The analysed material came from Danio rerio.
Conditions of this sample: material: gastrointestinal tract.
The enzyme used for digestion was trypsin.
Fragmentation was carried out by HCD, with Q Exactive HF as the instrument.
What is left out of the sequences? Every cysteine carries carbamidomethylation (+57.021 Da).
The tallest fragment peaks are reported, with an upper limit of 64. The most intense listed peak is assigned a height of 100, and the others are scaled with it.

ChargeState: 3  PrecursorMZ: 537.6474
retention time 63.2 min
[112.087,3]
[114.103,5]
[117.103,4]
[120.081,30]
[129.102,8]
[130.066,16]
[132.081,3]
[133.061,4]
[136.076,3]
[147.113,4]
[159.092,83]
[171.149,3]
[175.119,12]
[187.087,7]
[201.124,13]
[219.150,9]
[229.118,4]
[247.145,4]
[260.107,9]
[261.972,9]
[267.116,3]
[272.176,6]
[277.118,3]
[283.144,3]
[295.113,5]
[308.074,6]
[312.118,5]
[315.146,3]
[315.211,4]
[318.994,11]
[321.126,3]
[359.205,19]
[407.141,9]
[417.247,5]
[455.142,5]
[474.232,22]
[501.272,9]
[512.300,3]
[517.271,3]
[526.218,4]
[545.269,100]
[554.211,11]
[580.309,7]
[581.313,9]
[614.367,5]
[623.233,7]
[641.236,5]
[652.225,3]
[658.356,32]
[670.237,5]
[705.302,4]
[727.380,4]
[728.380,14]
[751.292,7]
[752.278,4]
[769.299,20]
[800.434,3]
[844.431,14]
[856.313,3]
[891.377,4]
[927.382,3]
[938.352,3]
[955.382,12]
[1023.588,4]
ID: VFEVILQNHVATLK
Assignment confidence: tentative
Observed mass: 1609.920 Da
Peak annotations:
120.081	immonium F
129.102	y1-H2O+
147.113	y1+
219.150	a2+
247.145	b2+
512.300	y9++
581.313	b10-H2O++
1023.588	y9+